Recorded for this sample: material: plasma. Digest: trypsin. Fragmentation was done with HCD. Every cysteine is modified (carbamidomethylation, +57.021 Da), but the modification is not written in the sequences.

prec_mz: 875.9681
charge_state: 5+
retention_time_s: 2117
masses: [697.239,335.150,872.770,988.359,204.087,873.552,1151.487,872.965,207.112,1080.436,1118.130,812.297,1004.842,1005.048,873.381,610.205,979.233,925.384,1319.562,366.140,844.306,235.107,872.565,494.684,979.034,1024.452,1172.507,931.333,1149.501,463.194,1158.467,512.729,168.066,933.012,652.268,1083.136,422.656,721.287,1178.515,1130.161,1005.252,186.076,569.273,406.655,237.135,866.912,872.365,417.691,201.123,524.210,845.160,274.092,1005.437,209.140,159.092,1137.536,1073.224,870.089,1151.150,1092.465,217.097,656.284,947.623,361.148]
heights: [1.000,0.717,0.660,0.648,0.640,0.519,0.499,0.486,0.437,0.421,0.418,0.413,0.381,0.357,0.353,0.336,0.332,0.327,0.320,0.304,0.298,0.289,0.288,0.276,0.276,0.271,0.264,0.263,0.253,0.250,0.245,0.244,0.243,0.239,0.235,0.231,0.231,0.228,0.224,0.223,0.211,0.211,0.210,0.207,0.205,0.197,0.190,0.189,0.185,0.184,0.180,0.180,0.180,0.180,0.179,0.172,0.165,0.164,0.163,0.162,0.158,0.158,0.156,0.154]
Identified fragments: y2 at 335.150, y4 at 610.205, y5 at 697.239, y6 at 844.306, y6^2 at 422.656, y7 at 931.333, y8 at 988.359, y8^2 at 494.684, y10 at 1158.467, y26^3 at 1005.048, y28^3 at 1080.436, y29^3 at 1118.130, y30^3 at 1151.150, b2 at 237.135, b5 at 524.210, b6 at 652.268, b7 at 812.297, b7^2 at 406.655, b8 at 925.384, b8^2 at 463.194, b9 at 1024.452, b9^2 at 512.729, b10 at 1137.536, b10^2 at 569.273, b29^3 at 1092.465, b30^3 at 1130.161, a2 at 209.140, p-H2O^5 at 872.365, p-NH3^5 at 872.565, int SL at 201.123, int SF-CO at 207.112, int SF-H2O at 217.097, int SF at 235.107, p-NH3^5 iso1 at 872.770, p-NH3^5 iso2 at 872.965, y30^3 iso1 at 1151.487
Top candidate: HVDGDQCLVLP(+15.99)LEHPCASLCCGHGTCIDGIGSFSCDCR, probability 15% / HVDGDQCLVLPLEHP(+15.99)CASLCCGHGTCIDGIGSFSCDCR, probability 15%
Localization is not certain.
Neutral mass: 4374.804 Da